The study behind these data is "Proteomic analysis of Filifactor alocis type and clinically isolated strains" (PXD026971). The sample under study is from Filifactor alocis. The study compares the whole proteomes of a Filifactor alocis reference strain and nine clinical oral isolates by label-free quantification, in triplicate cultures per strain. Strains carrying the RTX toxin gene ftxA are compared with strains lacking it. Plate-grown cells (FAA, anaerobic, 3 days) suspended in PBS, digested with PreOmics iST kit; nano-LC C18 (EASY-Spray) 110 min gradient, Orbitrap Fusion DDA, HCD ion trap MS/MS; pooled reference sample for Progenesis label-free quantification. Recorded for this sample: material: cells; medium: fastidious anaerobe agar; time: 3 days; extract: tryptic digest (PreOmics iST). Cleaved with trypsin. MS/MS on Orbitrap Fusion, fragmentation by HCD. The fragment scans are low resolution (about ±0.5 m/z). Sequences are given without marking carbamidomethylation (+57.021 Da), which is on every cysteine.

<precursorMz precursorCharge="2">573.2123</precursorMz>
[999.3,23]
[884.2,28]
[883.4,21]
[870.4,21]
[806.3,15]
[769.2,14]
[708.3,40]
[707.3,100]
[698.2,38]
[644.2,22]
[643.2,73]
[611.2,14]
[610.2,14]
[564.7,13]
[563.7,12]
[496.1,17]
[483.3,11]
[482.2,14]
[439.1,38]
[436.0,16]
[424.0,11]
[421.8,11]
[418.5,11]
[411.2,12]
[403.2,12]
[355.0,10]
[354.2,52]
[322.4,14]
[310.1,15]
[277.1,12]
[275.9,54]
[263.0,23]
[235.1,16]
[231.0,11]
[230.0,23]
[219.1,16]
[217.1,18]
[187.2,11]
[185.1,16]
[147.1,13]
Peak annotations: 482.2 y3 +M(ox)CR | 610.2 y4 +Q | 707.3 y5 +P | 354.2 y5^2 | 870.4 y6 +Y | 275.9 b2 +CD | 439.1 b3 +Y | 411.2 a3 | 708.3 y5+i
Sequences that fit:
1) CDYPQM(ox)CR (0.99)
Formula: C44H68N14O16S3 | Species: Filifactor alocis | Precursor neutral mass: 1144.410 Da | Residues the ladder does not order: C1-D2, M6-R8